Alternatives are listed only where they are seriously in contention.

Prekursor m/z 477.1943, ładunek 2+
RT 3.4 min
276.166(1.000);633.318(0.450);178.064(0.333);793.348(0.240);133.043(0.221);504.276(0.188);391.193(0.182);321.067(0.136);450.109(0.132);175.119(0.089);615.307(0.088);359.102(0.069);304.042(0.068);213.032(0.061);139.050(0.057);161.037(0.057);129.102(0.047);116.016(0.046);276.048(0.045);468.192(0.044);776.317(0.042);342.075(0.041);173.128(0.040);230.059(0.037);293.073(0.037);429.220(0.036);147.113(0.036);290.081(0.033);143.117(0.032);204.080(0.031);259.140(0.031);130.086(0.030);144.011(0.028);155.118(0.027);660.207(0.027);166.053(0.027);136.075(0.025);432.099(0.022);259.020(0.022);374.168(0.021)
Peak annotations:
175.119	y1
276.166	y2
391.193	y3
504.276	y4
633.318	y5
793.348	y6
321.067	b2
450.109	b3
259.140	y2-NH3
374.168	y3-NH3
615.307	y5-H2O
776.317	y6-NH3
432.099	b3-H2O
660.207	b5-H2O
133.043	a1
293.073	a2
468.192	precursor-H2O^2
290.081	internal-C[+57.0215]E
Peptide call: C[+57.0215]C[+57.0215]EIDTR, 0.99
Formula: C35H60N12O15S2; Error: -0.2 ppm; Intensity explained: 71%; Bond coverage: 6 of 6; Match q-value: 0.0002; Neutral mass: 952.374 Da

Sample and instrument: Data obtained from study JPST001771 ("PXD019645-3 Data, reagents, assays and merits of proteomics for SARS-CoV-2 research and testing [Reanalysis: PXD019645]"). The study provides deep proteomes of cell line models used in SARS-CoV-2 research (Calu-3, Caco-2, ACE2-transfected A549, Vero E6) and follows proteome changes upon SARS-CoV-2 infection of Vero E6 cells. It also builds spectral libraries for DIA and PRM assays of viral proteins. The digestion used trypsin. Run on Orbitrap Fusion Lumos.